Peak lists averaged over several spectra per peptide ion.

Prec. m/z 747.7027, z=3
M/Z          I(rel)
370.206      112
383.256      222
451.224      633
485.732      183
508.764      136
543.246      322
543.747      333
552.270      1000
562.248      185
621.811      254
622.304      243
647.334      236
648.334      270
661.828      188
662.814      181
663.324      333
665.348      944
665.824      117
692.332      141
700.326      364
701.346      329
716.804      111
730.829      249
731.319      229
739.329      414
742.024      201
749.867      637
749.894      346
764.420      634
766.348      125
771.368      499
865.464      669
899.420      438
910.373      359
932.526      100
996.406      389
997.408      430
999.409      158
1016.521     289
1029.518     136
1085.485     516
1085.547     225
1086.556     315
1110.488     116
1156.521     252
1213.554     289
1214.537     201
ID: RLWDEAQADAGYTVLTPTPH (99%)
PTMs: none; Elemental formula: C100H149N27O32; Stretches of unproven order: R1-E5, G11-Y12, P17-H20
Ions assigned: 451.224 -> y4, 485.732 -> b8++, 543.246 -> b9++, 543.747 -> b9++ isotope, 552.270 -> y5, 665.348 -> y6, 700.326 -> b5, 739.329 -> b13++, 764.420 -> y7, 771.368 -> b6, 865.464 -> y8, 899.420 -> b7, 1085.485 -> b9, 1085.547 -> y10, 1156.521 -> b10

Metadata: The sample analysed here came from Zea mays. Fragmentation: CID.